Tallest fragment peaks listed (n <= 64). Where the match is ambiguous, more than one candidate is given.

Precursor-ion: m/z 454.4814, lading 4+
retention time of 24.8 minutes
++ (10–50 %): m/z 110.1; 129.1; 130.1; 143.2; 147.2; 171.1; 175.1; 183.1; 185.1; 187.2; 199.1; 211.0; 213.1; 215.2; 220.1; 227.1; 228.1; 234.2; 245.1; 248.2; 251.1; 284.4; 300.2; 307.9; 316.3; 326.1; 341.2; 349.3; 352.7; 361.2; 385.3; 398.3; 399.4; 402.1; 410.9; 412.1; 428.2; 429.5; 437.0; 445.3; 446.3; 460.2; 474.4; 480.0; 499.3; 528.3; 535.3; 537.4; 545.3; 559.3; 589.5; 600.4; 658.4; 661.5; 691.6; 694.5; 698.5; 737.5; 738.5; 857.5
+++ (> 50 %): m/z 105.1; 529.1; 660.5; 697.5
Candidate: LHFM(ox)SQPTC(cam)PSKPLR (confidence 99%)
PTMs: oxidation on M4 and carbamidomethylation on C9; Chemical formula: C79H127N23O22S2; Calculated mass: 1813.8967 Da; Intensity explained: 26%; Backbone bonds with an ion: 8 of 14; Order not shown by the fragments: L1-H2, S5-Q6, P7-C9, S11-K12, P13-L14
Peak labels: 175.1 (y(1) +R); 385.3 (y(3) +PL); 600.4 (y(5) +SK); 697.5 (y(6) +P); 349.3 (y(6)++); 528.3 (y(9)++ +PTC(cam)); 251.1 (b(2) +LH); 398.3 (b(3) +F); 545.3 (b(4) +M(ox)); 429.5 (y(7)++ or b(7)++); 480.0 (y(8)++ or b(8)++); 857.5 (y(7) or b(7)); 110.1 (Imm-H); 698.5 (y(6) isotope)

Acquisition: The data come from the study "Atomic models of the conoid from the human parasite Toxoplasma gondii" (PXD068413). Sample source (organism): Toxoplasma gondii. The proteins had been digested by trypsin. MS used: Orbitrap Eclipse. Fragments were measured at unit resolution, so match them within 0.5 m/z.